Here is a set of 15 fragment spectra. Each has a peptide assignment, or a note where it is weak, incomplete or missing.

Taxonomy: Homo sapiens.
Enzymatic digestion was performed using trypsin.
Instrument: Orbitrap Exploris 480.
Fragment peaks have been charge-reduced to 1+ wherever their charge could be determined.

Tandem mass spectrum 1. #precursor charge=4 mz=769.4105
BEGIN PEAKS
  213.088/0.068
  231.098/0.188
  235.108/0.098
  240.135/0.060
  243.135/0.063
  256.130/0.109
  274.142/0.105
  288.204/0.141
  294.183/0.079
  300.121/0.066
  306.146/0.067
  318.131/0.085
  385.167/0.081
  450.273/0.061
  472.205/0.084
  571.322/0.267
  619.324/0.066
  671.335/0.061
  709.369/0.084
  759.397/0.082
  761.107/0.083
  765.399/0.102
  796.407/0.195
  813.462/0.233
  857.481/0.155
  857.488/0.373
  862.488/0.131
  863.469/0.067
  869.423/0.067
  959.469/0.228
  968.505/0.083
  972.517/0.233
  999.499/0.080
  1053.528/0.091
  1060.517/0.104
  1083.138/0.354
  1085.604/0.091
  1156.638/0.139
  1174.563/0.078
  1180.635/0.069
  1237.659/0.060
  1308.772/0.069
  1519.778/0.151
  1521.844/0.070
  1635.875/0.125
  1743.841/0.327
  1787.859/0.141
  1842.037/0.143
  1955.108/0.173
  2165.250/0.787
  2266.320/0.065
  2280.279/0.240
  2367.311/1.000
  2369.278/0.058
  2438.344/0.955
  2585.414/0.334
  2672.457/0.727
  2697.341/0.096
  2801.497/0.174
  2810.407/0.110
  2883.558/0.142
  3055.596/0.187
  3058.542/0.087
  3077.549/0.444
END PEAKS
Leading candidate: TATESFASDPILYRPVAVALDTK[+57.0215]GPEIR [65%]; or TATESFASDPILYRPVAVALDTKGPE[+57.0215]IR [10%]
The peaks do not settle the modification site.
Observed mass: 3073.613 Da
Peak labels for the first candidate:
  213.088 int(DP)
  231.098 int(TE)
  235.108 int(SF)
  243.135 int(EI)
  256.130 b3-H2O
  274.142 b3
  288.204 y2
  300.121 int(SDP)
  306.146 int(SFA)
  318.131 int(TES)
  472.205 b5-H2O
  571.322 y5
  813.462 y22+++
  857.481 y7
  862.488 y23+++
  972.517 y8
  1083.138 y19++
  1085.604 y9
  1156.638 y10
  1842.037 y16
  1955.108 y17
  2165.250 y19
  2280.279 y20
  2367.311 y21
  2438.344 y22
  2585.414 y23
  2672.457 y24
  2801.497 y25

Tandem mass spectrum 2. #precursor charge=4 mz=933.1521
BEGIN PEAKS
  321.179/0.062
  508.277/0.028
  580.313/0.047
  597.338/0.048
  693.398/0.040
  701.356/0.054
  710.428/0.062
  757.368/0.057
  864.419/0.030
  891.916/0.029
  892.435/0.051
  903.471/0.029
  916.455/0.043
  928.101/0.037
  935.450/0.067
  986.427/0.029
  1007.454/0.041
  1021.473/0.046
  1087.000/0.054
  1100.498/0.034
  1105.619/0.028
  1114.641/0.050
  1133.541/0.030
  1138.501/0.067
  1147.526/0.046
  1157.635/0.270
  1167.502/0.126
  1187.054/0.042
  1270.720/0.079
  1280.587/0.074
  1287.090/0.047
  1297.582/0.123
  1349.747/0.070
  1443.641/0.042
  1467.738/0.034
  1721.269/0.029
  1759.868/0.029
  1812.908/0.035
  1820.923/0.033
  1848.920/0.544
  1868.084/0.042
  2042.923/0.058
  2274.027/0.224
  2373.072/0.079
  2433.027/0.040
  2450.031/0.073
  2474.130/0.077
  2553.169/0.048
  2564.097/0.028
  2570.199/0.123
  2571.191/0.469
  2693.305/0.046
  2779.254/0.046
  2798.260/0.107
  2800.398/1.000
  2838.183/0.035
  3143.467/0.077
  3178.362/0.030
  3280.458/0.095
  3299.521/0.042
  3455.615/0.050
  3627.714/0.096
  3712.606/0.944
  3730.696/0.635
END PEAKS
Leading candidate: EC[+57.0215]C[+57.0215]HGDLLEC[+57.0215]ADDRADLAK[+57.0215]YIC[+57.0215]DNQDTISSK [15%]; or EC[+57.0215]C[+57.0215]H[+57.0215]GDLLEC[+57.0215]ADDRADLAKYIC[+57.0215]DNQDTISSK [5%]; or [+57.0215]-EC[+57.0215]C[+57.0215]HGDLLEC[+57.0215]ADDRADLAKYIC[+57.0215]DNQDTISSK [5%]
The peaks do not settle the modification site.
Observed mass: 3728.579 Da
Peak labels for the first candidate:
  321.179 y3
  757.368 y19+++
  892.435 y8
  1007.454 y9
  1147.526 y29+++
  1167.502 y10
  1280.587 y11
  1443.641 y12
  1812.908 y15
  2433.027 b20-NH3
  2450.031 b20
  2838.183 b23
  3143.467 y27
  3280.458 y28

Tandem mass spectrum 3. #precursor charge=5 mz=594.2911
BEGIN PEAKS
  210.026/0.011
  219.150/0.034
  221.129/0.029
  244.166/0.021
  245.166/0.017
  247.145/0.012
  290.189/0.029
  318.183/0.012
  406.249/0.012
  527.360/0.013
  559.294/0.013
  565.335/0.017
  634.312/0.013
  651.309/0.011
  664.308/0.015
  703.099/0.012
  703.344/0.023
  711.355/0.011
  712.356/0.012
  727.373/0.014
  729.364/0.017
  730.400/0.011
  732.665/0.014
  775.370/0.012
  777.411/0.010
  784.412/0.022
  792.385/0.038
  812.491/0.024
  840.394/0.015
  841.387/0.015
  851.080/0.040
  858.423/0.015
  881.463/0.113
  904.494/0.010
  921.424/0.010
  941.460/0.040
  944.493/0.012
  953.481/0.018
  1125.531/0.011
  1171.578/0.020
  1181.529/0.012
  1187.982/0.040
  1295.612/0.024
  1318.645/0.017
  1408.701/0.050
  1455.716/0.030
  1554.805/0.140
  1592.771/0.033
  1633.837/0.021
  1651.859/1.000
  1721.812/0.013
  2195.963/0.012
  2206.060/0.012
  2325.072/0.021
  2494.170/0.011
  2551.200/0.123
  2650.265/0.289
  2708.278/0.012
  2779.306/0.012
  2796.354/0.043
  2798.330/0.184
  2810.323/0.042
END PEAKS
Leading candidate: [+57.0215]-IFVGGIKEDTEEHHLRDYFEQYGK [35%]
Observed mass: 2966.419 Da
Peak labels:
  290.189 a2
  318.183 b2
  559.294 b10++
  651.309 y15+++
  732.665 y17+++
  775.370 y18+++
  851.080 y21+++
  1318.645 y10
  1455.716 y11
  1592.771 y12
  1721.812 y13
  2195.963 y17
  2494.170 y20
  2551.200 y21
  2650.265 y22
  2779.306 y23-H2O

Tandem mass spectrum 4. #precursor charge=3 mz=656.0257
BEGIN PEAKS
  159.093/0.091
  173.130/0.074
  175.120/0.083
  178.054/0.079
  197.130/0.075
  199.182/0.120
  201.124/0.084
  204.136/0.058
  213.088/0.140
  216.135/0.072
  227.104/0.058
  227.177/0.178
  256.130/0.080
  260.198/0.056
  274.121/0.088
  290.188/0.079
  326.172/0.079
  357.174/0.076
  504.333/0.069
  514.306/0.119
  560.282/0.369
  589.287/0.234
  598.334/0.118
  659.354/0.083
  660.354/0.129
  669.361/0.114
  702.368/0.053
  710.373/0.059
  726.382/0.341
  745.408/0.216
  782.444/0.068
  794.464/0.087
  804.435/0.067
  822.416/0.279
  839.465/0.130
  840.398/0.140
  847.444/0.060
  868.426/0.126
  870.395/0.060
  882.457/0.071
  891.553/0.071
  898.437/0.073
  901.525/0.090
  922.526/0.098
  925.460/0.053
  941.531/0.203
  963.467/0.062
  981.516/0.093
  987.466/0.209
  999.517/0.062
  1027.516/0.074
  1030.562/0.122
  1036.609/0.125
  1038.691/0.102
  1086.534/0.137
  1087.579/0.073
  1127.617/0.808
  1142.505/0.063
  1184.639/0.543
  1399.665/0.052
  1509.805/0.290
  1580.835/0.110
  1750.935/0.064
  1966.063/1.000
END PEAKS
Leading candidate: SKGLAPD[+57.0215]LPEDLYHLIK [45%]; or SK[+57.0215]GLAPDLPEDLYHLIK [10%]; or [+57.0215]-SKGLAPDLPEDLYHLIK [5%]; or SKGLAPDLPE[+57.0215]DLYHLIK [5%]
The peaks do not settle the modification site.
Observed mass: 1965.055 Da
Peak labels for the first candidate:
  216.135 b2
  256.130 b3-NH3
  260.198 y2
  726.382 b7
  839.465 b8
  901.525 y7
  1030.562 y8
  1127.617 y9
  1509.805 y12
  1580.835 y13
  1750.935 y15
  1966.063 prec

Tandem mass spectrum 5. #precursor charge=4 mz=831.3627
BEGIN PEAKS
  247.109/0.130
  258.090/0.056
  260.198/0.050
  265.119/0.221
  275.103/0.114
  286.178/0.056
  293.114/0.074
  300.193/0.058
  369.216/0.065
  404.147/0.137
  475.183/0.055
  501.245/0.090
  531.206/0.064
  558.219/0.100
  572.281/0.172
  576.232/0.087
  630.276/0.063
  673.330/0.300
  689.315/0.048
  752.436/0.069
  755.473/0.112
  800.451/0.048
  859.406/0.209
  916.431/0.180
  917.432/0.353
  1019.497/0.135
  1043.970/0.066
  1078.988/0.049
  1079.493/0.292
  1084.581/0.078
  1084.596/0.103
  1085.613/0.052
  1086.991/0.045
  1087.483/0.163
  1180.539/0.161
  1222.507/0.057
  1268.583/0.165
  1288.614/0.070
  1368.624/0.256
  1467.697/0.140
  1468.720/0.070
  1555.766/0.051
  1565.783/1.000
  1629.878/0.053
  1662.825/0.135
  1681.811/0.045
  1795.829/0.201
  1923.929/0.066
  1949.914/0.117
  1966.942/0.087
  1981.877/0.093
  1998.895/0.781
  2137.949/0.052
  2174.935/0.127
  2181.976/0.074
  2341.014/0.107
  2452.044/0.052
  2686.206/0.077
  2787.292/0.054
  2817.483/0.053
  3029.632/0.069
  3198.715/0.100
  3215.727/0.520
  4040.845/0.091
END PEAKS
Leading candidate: EYEATLEEC[+57.0215]C[+57.0215]AK[+43.0058]DDPHAC[+57.0215]YSTVFDKLK [40%]
Observed mass: 3321.422 Da
Peak labels:
  260.198 y2
  265.119 a2
  275.103 b2-H2O
  286.178 int(ATL)
  293.114 b2
  404.147 b3-H2O
  475.183 b4-H2O
  576.232 b5-H2O
  689.315 b6-H2O
  1019.497 y17++
  1468.720 y12
  1565.783 y13
  1795.829 y15
  1949.914 y16-NH3
  1966.942 y16
  2341.014 y19-NH3

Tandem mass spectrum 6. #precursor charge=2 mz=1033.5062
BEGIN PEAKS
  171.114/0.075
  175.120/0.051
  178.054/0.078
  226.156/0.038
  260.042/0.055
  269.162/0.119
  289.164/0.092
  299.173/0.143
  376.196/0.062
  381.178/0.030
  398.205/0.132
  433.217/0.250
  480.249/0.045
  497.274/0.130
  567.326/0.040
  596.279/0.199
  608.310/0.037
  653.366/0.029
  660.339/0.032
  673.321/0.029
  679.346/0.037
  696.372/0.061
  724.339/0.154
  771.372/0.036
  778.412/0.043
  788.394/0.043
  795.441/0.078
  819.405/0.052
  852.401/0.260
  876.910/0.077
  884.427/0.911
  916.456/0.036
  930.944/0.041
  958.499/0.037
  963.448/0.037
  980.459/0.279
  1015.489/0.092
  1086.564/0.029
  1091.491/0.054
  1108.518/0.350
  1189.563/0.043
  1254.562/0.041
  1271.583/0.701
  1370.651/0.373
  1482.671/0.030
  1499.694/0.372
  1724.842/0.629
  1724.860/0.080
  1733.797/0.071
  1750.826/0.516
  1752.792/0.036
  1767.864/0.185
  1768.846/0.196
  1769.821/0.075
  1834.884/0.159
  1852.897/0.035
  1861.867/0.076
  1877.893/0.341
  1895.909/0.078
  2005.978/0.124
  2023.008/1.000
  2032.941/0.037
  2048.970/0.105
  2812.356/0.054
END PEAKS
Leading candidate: VAQPK[+43.0058]EVYQQQQYGSGGR [90%]
Intensity explained: 66% | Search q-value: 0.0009 | Protein's organism: Homo sapiens | Observed mass: 2064.998 Da
Peak labels:
  171.114 b2
  175.120 y1
  269.162 int(PK[+43.0058])
  289.164 y3
  299.173 b3
  376.196 y4
  398.205 int(PK[+43.0058]E)
  433.217 y5
  497.274 int(PK[+43.0058]EV)
  567.326 b5
  596.279 y6
  660.339 int(PK[+43.0058]EVY)
  679.346 b6-NH3
  696.372 b6
  724.339 y7
  778.412 b7-NH3
  788.394 int(PK[+43.0058]EVYQ)
  795.441 b7
  852.401 y8
  884.427 y15++
  958.499 b8
  980.459 y9
  1086.564 b9
  1091.491 y10-NH3
  1108.518 y10
  1254.562 y11-NH3
  1271.583 y11
  1370.651 y12
  1482.671 y13-NH3
  1499.694 y13
  1750.826 y15-NH3
  1767.864 y15
  1834.884 b16
  1877.893 y16-H2O
  1895.909 y16

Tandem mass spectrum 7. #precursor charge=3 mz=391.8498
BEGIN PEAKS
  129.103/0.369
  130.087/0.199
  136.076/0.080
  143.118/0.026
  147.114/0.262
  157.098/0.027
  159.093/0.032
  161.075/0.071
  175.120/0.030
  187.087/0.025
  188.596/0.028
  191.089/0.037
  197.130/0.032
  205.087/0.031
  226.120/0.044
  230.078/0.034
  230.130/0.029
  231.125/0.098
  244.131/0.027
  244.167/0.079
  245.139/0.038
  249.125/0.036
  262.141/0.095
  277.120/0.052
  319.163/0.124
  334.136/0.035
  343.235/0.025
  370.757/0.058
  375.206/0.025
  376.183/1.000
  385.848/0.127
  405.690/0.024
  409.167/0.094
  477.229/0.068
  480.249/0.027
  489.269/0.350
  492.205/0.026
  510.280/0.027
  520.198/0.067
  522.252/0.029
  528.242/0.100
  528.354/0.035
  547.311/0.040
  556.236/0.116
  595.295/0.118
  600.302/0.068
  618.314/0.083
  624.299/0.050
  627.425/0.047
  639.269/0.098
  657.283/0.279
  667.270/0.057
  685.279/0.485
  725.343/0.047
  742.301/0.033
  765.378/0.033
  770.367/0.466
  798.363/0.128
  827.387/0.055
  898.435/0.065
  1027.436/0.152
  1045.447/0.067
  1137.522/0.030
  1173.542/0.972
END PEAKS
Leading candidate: C[+39.9949]KHFELGGDK [70%]
Observed mass: 1172.528 Da
Peak labels:
  129.103 y1-H2O
  130.087 y1-NH3
  147.114 y1
  188.596 y4++
  205.087 b3++
  230.078 int(GGD)
  244.131 y2-H2O
  245.139 y5++
  249.125 int(FE-CO)
  262.141 y2
  277.120 int(FE)
  319.163 y3
  334.136 b5-H2O++
  376.183 y4
  385.848 prec-H2O+++
  409.167 b3
  489.269 y5
  528.242 a4
  556.236 b4
  600.302 y6-H2O
  618.314 y6
  657.283 a5
  667.270 b5-H2O
  685.279 b5
  765.378 y7
  770.367 a6
  798.363 b6
  1027.436 b9
  1173.542 prec

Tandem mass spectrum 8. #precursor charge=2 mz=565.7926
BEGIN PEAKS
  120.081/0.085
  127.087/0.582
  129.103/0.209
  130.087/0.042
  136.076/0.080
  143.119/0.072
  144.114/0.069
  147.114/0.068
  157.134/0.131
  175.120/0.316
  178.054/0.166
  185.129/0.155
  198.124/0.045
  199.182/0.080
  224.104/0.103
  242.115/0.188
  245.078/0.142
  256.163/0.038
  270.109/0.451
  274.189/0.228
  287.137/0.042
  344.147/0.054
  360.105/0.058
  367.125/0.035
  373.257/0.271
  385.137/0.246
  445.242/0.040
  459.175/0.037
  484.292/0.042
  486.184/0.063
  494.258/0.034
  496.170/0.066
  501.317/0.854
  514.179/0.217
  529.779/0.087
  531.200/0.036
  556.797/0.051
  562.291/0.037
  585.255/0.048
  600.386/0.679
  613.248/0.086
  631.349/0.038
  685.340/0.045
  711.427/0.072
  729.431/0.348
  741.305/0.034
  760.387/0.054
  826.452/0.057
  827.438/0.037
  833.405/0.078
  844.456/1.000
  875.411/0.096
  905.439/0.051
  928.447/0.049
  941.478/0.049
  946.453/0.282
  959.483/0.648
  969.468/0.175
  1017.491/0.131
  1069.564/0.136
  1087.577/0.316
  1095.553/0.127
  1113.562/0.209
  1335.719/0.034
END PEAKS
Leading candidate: K[+43.0058]DDEVQVVR [45%]; or [+43.0058]-KDDEVQVVR [40%]
The peaks do not settle the modification site.
Observed mass: 1129.571 Da
Peak labels for the first candidate:
  144.114 a1
  175.120 y1
  245.078 int(DE)
  270.109 b2-NH3
  274.189 y2
  287.137 b2
  344.147 int(DEV)
  360.105 int(DDE)
  373.257 y3
  385.137 b3-NH3
  459.175 int(DDEV)
  484.292 y4-NH3
  501.317 y4
  514.179 b4-NH3
  600.386 y5
  613.248 b5-NH3
  729.431 y6
  741.305 b6-NH3
  826.452 y7-H2O
  827.438 y7-NH3
  844.456 y7
  941.478 y8-H2O
  959.483 y8

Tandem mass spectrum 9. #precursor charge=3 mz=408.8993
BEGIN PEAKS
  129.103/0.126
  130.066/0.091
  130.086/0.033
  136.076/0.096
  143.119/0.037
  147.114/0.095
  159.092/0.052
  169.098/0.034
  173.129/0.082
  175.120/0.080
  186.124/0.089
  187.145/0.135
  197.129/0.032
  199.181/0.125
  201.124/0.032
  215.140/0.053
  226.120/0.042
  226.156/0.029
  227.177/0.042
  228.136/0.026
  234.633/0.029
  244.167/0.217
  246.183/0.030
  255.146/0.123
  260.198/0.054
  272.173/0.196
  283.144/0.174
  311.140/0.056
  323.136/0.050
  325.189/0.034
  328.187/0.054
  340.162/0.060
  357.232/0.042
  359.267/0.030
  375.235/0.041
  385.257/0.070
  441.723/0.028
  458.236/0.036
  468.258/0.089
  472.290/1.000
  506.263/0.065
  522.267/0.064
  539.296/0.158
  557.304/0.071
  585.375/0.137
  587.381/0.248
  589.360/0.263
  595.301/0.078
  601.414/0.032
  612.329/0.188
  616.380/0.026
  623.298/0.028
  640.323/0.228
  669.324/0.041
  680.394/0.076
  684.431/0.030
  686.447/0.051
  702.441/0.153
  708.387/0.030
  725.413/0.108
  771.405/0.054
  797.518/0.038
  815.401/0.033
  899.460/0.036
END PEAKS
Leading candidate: [+57.0215]-GNKPWISLPR [50%]; or GNK[+57.0215]PWISLPR [25%]
The peaks do not settle the modification site.
Observed mass: 1223.676 Da
Peak labels for the first candidate:
  159.092 immonium W
  175.120 y1
  228.136 y4-NH3++
  255.146 y2-NH3
  272.173 y2
  340.162 b3-NH3
  385.257 y3
  468.258 b8-H2O++
  472.290 y4
  585.375 y5
  612.329 a5
  623.298 b5-NH3
  640.323 b5

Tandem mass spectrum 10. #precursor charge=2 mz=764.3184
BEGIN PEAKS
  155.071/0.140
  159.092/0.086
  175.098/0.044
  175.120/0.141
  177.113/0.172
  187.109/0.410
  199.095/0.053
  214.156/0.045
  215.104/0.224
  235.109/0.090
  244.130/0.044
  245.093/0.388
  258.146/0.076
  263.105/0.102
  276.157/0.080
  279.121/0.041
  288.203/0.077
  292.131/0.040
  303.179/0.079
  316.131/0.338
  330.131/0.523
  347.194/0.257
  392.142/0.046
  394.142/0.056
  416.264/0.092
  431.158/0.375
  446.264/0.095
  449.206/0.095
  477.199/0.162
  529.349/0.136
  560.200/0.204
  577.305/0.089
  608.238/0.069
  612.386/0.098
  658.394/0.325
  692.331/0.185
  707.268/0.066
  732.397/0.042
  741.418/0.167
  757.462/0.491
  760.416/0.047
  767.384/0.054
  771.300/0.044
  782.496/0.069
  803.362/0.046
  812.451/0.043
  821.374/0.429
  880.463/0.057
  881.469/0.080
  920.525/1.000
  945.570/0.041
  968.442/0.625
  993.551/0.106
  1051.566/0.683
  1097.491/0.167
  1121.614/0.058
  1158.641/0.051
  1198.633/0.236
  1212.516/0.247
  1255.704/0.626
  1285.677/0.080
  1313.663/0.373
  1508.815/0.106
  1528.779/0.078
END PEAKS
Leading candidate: FN[-17.0265]ADEFEDMVAEK [75%]
Observed mass: 1526.622 Da
Peak labels:
  245.093 b2
  258.146 y2-H2O
  276.157 y2
  316.131 b3
  347.194 y3
  431.158 b4
  446.264 y4
  560.200 b5
  577.305 y5
  692.331 y6
  707.268 b6
  803.362 y7-H2O
  821.374 y7
  968.442 y8
  1097.491 y9
  1212.516 y10

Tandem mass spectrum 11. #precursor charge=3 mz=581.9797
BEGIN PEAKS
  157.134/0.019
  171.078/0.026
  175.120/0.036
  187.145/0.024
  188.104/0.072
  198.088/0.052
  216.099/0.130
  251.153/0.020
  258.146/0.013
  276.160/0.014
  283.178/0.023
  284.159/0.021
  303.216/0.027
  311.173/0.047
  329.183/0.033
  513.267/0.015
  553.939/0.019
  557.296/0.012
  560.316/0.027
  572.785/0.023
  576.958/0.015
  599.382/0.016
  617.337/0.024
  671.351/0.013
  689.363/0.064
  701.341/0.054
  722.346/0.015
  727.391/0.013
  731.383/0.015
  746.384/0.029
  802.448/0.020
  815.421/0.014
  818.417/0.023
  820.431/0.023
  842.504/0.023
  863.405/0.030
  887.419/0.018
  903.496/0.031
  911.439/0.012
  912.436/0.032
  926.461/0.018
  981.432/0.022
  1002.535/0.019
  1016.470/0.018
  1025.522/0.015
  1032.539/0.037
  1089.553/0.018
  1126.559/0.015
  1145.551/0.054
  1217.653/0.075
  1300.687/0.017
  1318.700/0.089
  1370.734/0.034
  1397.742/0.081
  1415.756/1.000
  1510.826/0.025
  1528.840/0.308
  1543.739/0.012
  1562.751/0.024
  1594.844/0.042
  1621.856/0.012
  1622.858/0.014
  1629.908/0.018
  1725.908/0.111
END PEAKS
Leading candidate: unidentified
Observed mass: 1742.917 Da

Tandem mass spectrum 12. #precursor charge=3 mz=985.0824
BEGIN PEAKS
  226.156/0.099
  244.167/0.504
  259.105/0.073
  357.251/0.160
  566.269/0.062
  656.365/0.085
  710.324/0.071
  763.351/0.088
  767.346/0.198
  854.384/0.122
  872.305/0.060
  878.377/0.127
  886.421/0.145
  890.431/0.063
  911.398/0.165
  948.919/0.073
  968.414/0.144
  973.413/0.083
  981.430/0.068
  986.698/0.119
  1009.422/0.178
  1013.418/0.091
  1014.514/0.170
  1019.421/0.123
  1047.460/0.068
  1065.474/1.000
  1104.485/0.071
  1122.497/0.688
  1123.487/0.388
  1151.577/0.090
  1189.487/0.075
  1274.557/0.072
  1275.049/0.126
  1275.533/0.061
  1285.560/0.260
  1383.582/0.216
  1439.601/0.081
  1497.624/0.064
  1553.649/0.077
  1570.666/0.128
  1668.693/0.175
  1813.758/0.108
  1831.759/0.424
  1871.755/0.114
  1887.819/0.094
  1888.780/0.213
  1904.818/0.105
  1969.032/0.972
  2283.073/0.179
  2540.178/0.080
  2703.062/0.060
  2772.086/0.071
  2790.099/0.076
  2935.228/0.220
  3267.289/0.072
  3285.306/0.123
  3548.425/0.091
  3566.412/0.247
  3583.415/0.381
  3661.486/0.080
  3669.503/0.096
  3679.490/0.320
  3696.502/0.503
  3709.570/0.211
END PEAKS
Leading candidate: SGNFGGSRN[+0.9840]MGGPYGGGNYGPGGSGGSGGYGGR [98%]
Intensity explained: 46% | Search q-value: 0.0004 | Protein's organism: Homo sapiens | Observed mass: 2952.225 Da
Peak labels:
  259.105 b3
  566.269 y6
  710.324 y8
  763.351 b8
  767.346 y9
  854.384 y10
  878.377 b9
  911.398 y11
  968.414 y12
  981.430 a10
  1009.422 b10
  1013.418 b22-NH3++
  1047.460 y13-H2O
  1065.474 y13
  1104.485 y14-H2O
  1122.497 y14
  1274.557 y29++
  1275.049 y29++ M+1
  1285.560 y15
  1383.582 b14
  1439.601 y17-NH3
  1497.624 b16
  1553.649 y19-NH3
  1570.666 y19
  1668.693 b18
  1813.758 b19-H2O
  1831.759 b19
  1871.755 b20-NH3
  1887.819 y22
  1888.780 b20

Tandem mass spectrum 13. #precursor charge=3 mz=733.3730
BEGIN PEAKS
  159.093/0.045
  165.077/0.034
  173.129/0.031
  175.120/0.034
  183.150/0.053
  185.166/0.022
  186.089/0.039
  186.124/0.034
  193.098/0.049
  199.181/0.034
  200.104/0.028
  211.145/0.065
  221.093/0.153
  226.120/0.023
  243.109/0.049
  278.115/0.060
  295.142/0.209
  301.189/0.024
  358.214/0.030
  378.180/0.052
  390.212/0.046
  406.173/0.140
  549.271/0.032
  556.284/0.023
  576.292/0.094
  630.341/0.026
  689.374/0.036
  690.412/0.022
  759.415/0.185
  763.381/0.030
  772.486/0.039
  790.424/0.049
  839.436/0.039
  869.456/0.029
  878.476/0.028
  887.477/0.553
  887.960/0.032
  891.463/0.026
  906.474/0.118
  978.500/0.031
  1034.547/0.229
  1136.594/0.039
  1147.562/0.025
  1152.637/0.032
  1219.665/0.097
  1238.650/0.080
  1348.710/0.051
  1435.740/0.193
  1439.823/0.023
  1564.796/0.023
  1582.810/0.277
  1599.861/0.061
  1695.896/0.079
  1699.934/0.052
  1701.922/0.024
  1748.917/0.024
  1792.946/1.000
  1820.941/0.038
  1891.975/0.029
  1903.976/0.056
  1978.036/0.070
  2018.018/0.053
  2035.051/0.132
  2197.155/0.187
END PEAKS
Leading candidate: YGGQPLFSEK[+57.0215]FPTLWSGAR [90%]
Intensity explained: 70% | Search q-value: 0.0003 | Protein's organism: Homo sapiens | Observed mass: 2197.097 Da
Peak labels:
  159.093 immonium W
  175.120 y1
  183.150 int(PL-CO)
  186.089 int(GQ)
  193.098 a2
  211.145 int(PL)
  221.093 b2
  226.120 int(QP)
  243.109 int(GGQ)
  278.115 b3
  358.214 int(PLF)
  378.180 a4
  390.212 y4
  406.173 b4
  549.271 int(FSEK[+57.0215])
  576.292 y5
  689.374 y6
  763.381 b7
  790.424 y7
  887.477 y8
  1034.547 y9
  1219.665 y10
  1348.710 y11
  1435.740 y12
  1564.796 y13-H2O
  1582.810 y13
  1695.896 y14
  1792.946 y15
  1903.976 y16-NH3
  1978.036 y17
  2018.018 y18-NH3
  2035.051 y18

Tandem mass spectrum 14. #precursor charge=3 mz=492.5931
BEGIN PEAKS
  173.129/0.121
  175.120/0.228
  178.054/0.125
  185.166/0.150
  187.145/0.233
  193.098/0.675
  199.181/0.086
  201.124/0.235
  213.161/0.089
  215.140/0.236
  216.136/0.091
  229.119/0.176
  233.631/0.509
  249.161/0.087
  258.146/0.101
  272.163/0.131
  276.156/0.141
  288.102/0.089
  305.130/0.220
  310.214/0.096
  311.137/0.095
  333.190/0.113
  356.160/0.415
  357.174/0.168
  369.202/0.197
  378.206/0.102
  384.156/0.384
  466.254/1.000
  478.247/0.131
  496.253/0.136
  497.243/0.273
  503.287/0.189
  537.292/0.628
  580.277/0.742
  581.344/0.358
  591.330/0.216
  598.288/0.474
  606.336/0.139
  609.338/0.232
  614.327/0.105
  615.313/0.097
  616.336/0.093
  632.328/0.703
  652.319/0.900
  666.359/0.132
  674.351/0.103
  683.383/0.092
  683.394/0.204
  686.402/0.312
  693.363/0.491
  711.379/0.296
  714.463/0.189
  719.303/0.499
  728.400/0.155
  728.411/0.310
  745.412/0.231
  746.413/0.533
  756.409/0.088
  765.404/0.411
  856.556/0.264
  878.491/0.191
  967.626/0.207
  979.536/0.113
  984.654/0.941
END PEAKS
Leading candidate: [+57.0215]-YYITIIDAPGHR [75%]
Observed mass: 1474.757 Da
Peak labels:
  175.120 y1
  187.145 int(IT-CO)
  193.098 a1
  201.124 int(ID-CO)
  215.140 int(IT)
  229.119 int(ID)
  233.631 y4++
  356.160 a2
  369.202 y3
  378.206 int(YIT)
  384.156 b2
  466.254 y4
  497.243 b3
  537.292 y5
  580.277 b4-H2O
  598.288 b4
  652.319 y6
  683.383 a5
  693.363 b5-H2O
  711.379 b5
  765.404 y7
  878.491 y8
  979.536 y9

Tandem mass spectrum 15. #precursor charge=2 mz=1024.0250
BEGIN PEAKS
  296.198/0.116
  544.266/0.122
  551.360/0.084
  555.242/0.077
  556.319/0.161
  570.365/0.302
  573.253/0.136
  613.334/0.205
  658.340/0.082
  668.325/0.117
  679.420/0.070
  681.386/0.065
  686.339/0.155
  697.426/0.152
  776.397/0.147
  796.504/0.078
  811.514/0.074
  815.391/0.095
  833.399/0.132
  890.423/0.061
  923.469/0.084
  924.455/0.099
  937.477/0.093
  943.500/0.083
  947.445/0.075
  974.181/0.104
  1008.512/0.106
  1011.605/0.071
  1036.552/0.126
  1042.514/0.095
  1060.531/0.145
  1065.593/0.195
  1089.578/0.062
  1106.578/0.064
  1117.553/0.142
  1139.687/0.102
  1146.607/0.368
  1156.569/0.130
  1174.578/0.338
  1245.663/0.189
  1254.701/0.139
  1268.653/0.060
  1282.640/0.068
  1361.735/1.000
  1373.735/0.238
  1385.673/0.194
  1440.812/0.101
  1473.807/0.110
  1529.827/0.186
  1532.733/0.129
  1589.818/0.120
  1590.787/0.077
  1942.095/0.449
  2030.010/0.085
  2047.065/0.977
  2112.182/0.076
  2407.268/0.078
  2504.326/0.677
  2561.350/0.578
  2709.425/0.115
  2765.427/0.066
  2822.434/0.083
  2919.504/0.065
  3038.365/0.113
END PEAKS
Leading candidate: SLEGADLPN[+0.9840]LLFYGPPGTGK [85%]
Intensity explained: 14% | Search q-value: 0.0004 | Protein's organism: Homo sapiens | Observed mass: 2046.035 Da
Peak labels:
  555.242 b6-H2O
  556.319 y6
  573.253 b6
  613.334 y7
  658.340 a7
  668.325 b7-H2O
  686.339 b7
  776.397 y8
  923.469 y9
  1036.552 y10
  1106.578 b11-H2O
  1589.818 y15